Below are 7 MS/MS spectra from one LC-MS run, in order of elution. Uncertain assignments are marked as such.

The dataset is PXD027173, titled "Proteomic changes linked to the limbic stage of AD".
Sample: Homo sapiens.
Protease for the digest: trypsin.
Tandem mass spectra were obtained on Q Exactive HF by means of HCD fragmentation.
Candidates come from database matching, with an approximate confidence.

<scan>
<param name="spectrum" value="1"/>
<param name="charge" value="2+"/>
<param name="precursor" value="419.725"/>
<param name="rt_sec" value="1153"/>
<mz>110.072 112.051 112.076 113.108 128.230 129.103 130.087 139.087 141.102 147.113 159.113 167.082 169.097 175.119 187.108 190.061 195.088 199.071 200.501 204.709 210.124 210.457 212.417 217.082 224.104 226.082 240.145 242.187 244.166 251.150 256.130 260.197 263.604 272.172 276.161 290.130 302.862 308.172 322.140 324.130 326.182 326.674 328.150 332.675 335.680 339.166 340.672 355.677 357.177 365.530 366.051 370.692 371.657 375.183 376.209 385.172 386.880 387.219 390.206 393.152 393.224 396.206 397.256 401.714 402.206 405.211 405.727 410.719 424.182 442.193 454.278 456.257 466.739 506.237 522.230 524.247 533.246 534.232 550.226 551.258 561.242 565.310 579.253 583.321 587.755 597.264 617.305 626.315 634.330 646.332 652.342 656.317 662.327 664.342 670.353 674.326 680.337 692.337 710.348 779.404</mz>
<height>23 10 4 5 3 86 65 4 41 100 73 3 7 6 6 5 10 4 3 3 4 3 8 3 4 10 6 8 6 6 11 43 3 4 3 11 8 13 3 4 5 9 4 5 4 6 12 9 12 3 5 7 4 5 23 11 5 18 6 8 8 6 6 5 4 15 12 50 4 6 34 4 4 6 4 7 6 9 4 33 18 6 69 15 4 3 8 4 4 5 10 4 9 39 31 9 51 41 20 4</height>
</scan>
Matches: {"SVS(-h2o)EGHLK": "75%", "S(-h2o)VSEGHLK": "10%"}
Protein match: Glial fibrillary acidic protein (GFAP, P14136)
Labelled peaks (first sequence): 147.113 (y1), 260.197 (y2), 397.256 (y3), 454.278 (y4), 583.321 (y5), 652.342 (y6), 326.674 (y6++), 376.209 (y7++), 187.108 (b2), 256.130 (b3), 385.172 (b4), 442.193 (b5), 579.253 (b6), 290.130 (b6++), 692.337 (b7), 129.103 (y1-H2O), 130.087 (y1-NH3), 242.187 (y2-H2O), 565.310 (y5-H2O), 634.330 (y6-H2O), 169.097 (b2-H2O), 424.182 (b5-H2O), 561.242 (b6-H2O), 674.326 (b7-H2O), 159.113 (a2), 357.177 (a4), 551.258 (a6), 664.342 (a7), 410.719 (p-H2O++), 195.088 (internal-GH), 199.071 (internal-S(-h2o)E), 251.150 (internal-HL), 308.172 (internal-GHL), 324.130 (internal-EGH), 393.152 (internal-S(-h2o)EGH), 110.072 (imm(H))

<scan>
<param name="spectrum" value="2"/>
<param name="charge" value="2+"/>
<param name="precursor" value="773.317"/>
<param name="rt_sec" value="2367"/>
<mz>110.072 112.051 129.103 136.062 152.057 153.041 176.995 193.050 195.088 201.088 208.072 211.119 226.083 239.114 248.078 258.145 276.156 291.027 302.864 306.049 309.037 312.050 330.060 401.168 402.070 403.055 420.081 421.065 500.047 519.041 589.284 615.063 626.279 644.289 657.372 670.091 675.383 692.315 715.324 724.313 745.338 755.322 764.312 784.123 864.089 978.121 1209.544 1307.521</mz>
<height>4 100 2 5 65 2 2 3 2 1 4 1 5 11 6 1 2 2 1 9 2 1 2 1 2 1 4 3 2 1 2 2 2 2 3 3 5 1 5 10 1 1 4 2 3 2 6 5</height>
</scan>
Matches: {"HTPYYQS(ph)PTDEK": "55%"}
Labelled peaks: 276.156 (y2), 589.284 (y5), 1307.521 (y10), 239.114 (b2), 129.103 (y1-H2O), 258.145 (y2-H2O), 1209.544 (y10-H3PO4), 644.289 (b5-H2O), 211.119 (a2), 764.312 (p-H2O++), 110.072 (imm(H))

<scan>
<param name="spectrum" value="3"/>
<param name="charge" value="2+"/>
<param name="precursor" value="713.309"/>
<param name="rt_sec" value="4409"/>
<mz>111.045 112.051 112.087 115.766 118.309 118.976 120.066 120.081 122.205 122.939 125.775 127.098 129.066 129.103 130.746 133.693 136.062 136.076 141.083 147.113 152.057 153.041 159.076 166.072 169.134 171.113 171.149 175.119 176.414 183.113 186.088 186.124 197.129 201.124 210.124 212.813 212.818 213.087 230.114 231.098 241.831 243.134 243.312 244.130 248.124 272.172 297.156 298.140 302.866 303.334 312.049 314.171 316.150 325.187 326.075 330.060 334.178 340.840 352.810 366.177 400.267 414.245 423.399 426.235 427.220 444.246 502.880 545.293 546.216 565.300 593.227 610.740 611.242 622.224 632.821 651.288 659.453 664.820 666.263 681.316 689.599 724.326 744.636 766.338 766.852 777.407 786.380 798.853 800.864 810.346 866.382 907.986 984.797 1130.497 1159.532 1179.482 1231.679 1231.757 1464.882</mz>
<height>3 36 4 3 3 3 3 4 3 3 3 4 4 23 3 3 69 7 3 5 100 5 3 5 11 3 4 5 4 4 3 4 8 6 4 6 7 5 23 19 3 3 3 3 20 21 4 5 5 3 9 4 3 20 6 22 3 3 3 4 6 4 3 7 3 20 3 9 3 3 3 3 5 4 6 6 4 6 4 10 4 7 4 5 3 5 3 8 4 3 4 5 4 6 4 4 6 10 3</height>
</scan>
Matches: {"ASS(ph)PAQC(cam)VTPVQT": "95%"}
Modified residues: phosphorylation on S3 and carbamidomethylation on C7; Formula: C55H93N16O24PS; Theoretical neutral mass: 1424.6007 Da; Protein match: Phosphatidylinositol-3,5-bisphosphate 3-phosphatase MTMR2 (MTMR2, Q13614)
Labelled peaks: 120.066 (y1), 248.124 (y2), 444.246 (y4), 545.293 (y5), 159.076 (b2), 326.075 (b3), 622.224 (b6), 230.114 (y2-H2O), 231.098 (y2-NH3), 426.235 (y4-H2O), 427.220 (y4-NH3), 786.380 (y7-H2O)

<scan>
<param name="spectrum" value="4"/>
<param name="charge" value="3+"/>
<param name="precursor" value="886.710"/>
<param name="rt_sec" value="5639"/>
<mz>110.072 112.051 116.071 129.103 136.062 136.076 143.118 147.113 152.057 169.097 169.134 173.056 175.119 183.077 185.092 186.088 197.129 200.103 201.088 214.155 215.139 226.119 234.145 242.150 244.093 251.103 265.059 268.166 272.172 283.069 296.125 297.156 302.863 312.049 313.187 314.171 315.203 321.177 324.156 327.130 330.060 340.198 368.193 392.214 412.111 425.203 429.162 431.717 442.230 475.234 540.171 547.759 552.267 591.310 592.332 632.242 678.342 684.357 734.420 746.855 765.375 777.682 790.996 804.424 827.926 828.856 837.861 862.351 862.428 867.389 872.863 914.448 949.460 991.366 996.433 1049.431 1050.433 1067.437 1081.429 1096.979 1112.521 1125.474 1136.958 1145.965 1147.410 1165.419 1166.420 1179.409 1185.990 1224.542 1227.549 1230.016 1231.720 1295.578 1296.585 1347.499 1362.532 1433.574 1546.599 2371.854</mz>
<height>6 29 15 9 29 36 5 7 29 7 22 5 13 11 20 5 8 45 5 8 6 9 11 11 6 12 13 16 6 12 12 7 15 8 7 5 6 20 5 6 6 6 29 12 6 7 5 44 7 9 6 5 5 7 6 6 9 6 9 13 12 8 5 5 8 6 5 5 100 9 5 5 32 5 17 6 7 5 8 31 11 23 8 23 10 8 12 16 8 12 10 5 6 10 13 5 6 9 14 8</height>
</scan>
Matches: {"KGSIS(ph)S(ph)TQDTPVAVEEDC(cam)SLASSK isolated at M+2": "15%", "KGS(ph)IS(ph)STQDTPVAVEEDC(cam)SLASSK isolated at M+2": "15%", "KGS(ph)ISS(ph)TQDTPVAVEEDC(cam)SLASSK isolated at M+2": "10%", "KGSIS(ph)STQDT(ph)PVAVEEDC(cam)SLASSK isolated at M+2": "10%"}
Labelled peaks (first sequence): 147.113 (y1), 234.145 (y2), 321.177 (y3), 392.214 (y4), 592.332 (y6), 867.389 (y8), 996.433 (y9), 1125.474 (y10), 1224.542 (y11), 1295.578 (y12), 1165.419 (b10), 129.103 (y1-H2O), 169.097 (b2-NH3), 1067.437 (b10-H3PO4), 1147.410 (b10-H2O), 1166.420 (b10 13C), 1296.585 (y12 13C)
Likely also present: AQPAPPELNS(ph)ESEDYSPSSSETVR/3 at m/z 886.38, with 175.119 (y1), 200.103 (b2), 297.156 (b3), 368.193 (b4), 591.310 (y5), 678.342 (y6), 765.375 (y7), 804.424 (b8), 862.428 (y8), 949.460 (y9), 1112.521 (y10), 1227.549 (y11)

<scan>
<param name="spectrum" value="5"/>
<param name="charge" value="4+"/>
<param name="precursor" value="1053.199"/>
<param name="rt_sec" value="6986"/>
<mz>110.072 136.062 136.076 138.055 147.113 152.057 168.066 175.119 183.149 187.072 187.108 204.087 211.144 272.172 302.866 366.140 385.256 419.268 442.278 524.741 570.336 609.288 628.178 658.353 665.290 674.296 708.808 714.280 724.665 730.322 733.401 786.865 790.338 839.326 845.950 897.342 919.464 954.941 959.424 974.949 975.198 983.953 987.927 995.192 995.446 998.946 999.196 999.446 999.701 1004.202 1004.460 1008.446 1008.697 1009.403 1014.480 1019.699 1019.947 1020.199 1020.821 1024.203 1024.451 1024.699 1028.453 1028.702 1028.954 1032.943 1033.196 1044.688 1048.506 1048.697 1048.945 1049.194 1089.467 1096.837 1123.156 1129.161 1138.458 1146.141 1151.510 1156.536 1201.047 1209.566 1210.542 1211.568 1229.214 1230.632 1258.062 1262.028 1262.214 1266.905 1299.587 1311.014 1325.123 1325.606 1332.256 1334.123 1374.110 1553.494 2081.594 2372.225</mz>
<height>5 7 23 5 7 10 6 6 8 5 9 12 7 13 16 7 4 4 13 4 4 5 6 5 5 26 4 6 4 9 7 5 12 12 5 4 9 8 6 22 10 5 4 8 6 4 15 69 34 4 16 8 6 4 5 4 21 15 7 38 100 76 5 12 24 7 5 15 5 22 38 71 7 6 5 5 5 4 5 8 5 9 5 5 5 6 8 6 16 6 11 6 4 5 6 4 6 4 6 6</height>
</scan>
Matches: {"QS(ph)PDHPTVGAGVLHITEN(deam)GPTEVDYSPS(ph)DM(ox)QDSSLSHK": "85%"}
Modified residues: phosphorylation on S2, deamidation on N18, phosphorylation on S28 and oxidation on M30; Formula: C170H263N47O72P2S; Theoretical neutral mass: 4208.7559 Da; Protein match: Microtubule-associated protein 1B (MAP1B, P46821)
Labelled peaks: 147.113 (y1), 658.353 (y6), 524.741 (y9++), 714.280 (y12++), 839.326 (y14++), 1138.458 (y20++), 1311.014 (y23++), 1028.453 (y27+++), 1123.156 (y31+++), 665.290 (y12-H3PO4++), 708.808 (y13-H3PO4++), 790.338 (y14-H3PO4++), 1089.467 (y20-H3PO4++), 1262.028 (y23-H3PO4++), 628.178 (b5-NH3), 730.322 (b14-NH3++), 786.865 (b15-NH3++), 959.424 (b18-NH3++), 987.927 (b19-NH3++), 1151.510 (b22-NH3++), 1201.047 (b23-NH3++), 1258.062 (b24-H2O++), 1028.702 (p-H3PO4++++), 1048.697 (p-H2O++++), 1048.945 (p-NH3++++), 110.072 (imm(H)), 136.076 (imm(Y)), 1028.954 (p-H3PO4++++ 13C), 1049.194 (p-NH3++++ 13C)

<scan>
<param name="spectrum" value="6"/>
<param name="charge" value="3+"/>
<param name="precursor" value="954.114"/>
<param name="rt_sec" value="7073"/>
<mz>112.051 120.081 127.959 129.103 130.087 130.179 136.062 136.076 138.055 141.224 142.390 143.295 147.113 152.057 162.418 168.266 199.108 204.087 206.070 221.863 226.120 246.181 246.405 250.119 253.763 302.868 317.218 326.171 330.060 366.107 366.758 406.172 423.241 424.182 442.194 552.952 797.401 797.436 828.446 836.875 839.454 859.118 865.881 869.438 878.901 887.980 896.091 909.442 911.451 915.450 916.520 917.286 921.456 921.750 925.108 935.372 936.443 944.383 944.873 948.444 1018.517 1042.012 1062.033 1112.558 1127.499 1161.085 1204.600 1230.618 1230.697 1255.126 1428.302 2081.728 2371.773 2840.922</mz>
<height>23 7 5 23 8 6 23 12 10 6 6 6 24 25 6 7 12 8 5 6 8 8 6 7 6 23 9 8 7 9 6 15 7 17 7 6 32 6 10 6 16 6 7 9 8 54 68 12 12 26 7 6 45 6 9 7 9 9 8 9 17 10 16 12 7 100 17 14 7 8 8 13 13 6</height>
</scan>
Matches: {"SS(ph)PTSPTSC(cam)TPPPRPPVLEEWTSAAK": "65%", "S(ph)SPTSPTSC(cam)TPPPRPPVLEEWTSAAK": "25%"}
Protein match: RAS guanyl-releasing protein 2 (RASGRP2, Q7LDG7)
Labelled peaks (first sequence): 147.113 (y1), 839.454 (y15++), 887.980 (y16++), 1018.517 (y18++), 1062.033 (y19++), 1112.558 (y20++), 1161.085 (y21++), 1204.600 (y22++), 1255.126 (y23++), 869.438 (y24+++), 925.108 (y25+++), 129.103 (y1-H2O), 130.087 (y1-NH3), 442.194 (b5-H3PO4), 921.456 (p-H3PO4+++), 948.444 (p-NH3+++), 366.107 (internal-S(ph)PT)

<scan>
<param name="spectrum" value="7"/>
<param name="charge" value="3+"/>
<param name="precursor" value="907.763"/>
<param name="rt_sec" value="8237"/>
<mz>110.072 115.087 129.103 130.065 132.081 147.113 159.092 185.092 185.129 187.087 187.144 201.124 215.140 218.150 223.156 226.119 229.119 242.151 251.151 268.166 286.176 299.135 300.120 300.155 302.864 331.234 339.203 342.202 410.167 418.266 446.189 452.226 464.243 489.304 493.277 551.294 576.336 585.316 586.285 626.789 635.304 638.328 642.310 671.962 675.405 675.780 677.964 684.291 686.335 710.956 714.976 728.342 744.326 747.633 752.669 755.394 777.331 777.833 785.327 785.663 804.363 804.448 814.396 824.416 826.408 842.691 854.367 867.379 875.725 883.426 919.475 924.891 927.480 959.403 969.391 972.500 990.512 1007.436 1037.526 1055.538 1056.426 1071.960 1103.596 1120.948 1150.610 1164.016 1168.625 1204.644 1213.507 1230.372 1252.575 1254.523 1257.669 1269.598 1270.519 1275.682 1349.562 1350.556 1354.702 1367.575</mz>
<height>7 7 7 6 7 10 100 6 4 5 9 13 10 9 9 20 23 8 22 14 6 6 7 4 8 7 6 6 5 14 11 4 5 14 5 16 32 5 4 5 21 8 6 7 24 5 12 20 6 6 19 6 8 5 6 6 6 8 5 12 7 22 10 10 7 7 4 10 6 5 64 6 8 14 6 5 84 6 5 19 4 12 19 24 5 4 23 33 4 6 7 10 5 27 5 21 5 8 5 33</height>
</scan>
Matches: {"VELSEQQLQLWPSDVDKLS(ph)PTDN": "98%"}
Modified residues: phosphorylation on S19; Formula: C115H182N29O45P; Theoretical neutral mass: 2720.2582 Da; Protein match: 2',3'-cyclic-nucleotide 3'-phosphodiesterase (CNP, P09543)
Labelled peaks: 446.189 (y4), 854.367 (y7), 969.391 (y8), 1270.519 (y11), 1367.575 (y12), 684.291 (y12++), 777.331 (y13++), 229.119 (b2), 342.202 (b3), 686.335 (b6), 814.396 (b7), 927.480 (b8), 1055.538 (b9), 1168.625 (b10), 1354.702 (b11), 1269.598 (y12-H3PO4), 1349.562 (y12-H2O), 1350.556 (y12-NH3), 635.304 (y12-H3PO4++), 675.780 (y12-NH3++), 728.342 (y13-H3PO4++), 1037.526 (b9-H2O), 1150.610 (b10-H2O), 201.124 (a2), 300.120 (internal-PSD), 642.310 (internal-PSDVDK), 159.092 (imm(W)), 777.833 (y13++ 13C)